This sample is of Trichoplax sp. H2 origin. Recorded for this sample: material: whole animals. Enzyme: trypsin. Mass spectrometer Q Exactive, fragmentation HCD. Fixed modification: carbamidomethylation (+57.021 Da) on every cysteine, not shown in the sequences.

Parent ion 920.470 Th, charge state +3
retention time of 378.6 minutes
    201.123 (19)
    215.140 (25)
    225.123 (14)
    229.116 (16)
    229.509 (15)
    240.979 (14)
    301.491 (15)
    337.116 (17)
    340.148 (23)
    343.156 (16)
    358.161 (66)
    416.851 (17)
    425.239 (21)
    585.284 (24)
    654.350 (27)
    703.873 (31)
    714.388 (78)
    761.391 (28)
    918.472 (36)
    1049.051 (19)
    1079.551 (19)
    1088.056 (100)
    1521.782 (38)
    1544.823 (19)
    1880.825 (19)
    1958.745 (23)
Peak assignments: 714.388 (y8), 703.873 (y16^2+), 1521.782 (y17 +N(+0.98)), 761.391 (y17^2+), 918.472 (y20^2+ +TNV), 1088.056 (y23^2+ +PEI), 358.161 (b3 +ELD), 585.284 (b5 +LN), 1079.551 (y23-NH3^2+), 225.123 (b2-H2O), 340.148 (b3-H2O), 215.140 (a2), 201.123 (IS internal), 229.116 (LD internal), 654.350 (PEITNV internal)
Possible identities:
1) ELDLNPEITNVN(+0.98)GGAISLGHPVGASGAR	60%
Observed mass: 2758.388 Da